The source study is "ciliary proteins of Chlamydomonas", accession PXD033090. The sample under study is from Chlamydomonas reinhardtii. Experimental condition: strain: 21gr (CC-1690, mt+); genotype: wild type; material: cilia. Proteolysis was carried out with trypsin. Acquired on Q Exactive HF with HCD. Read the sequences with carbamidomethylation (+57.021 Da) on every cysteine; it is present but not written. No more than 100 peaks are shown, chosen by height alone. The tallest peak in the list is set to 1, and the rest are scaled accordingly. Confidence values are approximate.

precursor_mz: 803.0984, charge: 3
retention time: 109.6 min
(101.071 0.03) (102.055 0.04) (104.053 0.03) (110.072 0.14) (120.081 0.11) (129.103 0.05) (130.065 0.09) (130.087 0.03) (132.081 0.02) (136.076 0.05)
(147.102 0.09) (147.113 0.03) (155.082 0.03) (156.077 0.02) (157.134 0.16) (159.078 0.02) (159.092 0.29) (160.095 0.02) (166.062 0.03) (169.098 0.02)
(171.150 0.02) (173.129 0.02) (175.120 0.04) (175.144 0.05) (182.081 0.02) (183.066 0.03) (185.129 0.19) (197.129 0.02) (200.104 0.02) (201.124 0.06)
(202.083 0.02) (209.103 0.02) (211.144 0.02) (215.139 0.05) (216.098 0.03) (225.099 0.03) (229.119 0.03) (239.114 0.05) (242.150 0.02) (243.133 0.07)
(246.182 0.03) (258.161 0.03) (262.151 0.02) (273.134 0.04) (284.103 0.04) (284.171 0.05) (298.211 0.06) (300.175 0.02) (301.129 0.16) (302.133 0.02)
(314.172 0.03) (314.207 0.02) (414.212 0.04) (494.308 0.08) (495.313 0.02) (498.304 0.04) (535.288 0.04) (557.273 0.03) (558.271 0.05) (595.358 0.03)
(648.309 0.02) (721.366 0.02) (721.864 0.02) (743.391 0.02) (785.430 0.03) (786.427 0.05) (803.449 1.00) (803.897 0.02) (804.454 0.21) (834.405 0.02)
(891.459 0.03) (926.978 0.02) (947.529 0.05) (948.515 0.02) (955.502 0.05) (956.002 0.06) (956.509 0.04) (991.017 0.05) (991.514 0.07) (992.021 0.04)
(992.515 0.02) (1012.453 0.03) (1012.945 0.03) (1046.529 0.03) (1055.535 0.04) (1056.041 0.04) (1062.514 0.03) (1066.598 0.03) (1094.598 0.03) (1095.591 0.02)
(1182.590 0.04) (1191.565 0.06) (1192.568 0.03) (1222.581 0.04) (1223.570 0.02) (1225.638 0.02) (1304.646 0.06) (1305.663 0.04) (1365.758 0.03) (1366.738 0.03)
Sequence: ALLEAGASTDIGDKDELLTPLHK
Reliability: 99%
Elemental formula: C105H175N27O37; Calculated mass: 2406.2642 Da; Mass error: +3.8 ppm; Explained intensity: 27%; Cleavages seen: 10 of 22; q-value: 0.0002; From protein: Heterokaryon incompatibility domain-containing protein (CHLRE_05g245700v5, A0A2K3DS63); Neutral mass: 2406.273 Da; Order not fixed by the main ion series: A1-L2, S8-L18, P20-L21
Identified fragments: Imm-E = 102.055 | Imm-H = 110.072 | y1-H2O = 129.103 | y1-NH3 = 130.087 | y1 = 147.113 | a2 = 157.134 | b2 = 185.129 | internal AGA = 200.104 | internal GAS = 216.098 | y2 = 284.171 | b3 = 298.211 | internal LEA = 314.172 | y4 = 494.308 | y4 isotope = 495.313 | y5 = 595.358 | y16^2 = 891.459 | y17^2 = 926.978 | y18^2 = 955.502 | y18^2 isotope = 956.002 | y18^2 2nd isotope = 956.509 | y19^2 = 991.017 | y19^2 isotope = 991.514 | y19^2 2nd isotope = 992.021 | y19^2 3rd isotope = 992.515 | y20-H2O^2 = 1046.529 | y20^2 = 1055.535 | y20^2 isotope = 1056.041